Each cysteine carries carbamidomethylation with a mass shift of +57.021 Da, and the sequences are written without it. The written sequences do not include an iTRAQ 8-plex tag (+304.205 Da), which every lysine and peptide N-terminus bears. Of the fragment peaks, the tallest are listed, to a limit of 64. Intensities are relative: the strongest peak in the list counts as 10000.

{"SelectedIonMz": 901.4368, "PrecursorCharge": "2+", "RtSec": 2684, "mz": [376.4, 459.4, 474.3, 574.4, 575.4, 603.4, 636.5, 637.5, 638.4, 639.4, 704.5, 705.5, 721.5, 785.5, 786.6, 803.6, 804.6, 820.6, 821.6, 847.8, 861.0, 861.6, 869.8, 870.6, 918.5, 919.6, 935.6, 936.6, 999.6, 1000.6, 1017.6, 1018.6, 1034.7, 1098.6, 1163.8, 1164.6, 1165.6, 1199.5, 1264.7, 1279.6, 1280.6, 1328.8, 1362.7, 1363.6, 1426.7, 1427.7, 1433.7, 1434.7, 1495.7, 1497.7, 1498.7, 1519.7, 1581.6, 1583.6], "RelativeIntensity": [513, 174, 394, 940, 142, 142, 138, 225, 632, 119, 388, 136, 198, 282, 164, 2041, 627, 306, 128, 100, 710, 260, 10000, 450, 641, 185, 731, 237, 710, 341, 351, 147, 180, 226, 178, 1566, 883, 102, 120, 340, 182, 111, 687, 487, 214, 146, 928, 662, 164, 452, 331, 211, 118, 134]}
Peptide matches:
1. AM[Oxidation]DFVDVTENNAR (secure, 99%)
PTMs: oxidation on M2; Calculated mass: 1800.8619 Da; Cleavages seen: 9 of 12; Precursor neutral mass: 1800.859 Da
Annotated peaks: {"b1+": 376.4, "y4+": 474.3, "y5+": 603.4, "b3+": 638.4, "b3+ isotope": 639.4, "y6+": 704.5, "y6+ isotope": 705.5, "y7+": 803.6, "y7+ isotope": 804.6, "y8+": 918.5, "y8+ isotope": 919.6, "y9+": 1017.6, "y9+ isotope": 1018.6, "b7+": 1098.6, "y10+": 1164.6, "y10+ isotope": 1165.6, "y11+": 1279.6, "y11+ isotope": 1280.6, "b9+": 1328.8, "y12+": 1426.7, "y12+ isotope": 1427.7}

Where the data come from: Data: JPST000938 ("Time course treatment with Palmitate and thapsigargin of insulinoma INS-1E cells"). Origin (species): Rattus rattus. Recorded for this sample: material: INS-1E insulinoma cells; strain: INS-1E. The sample was digested using trypsin. How were the spectra acquired? On LTQ Orbitrap Velos, using CID. MS2 resolution: low (0.5 m/z tolerance).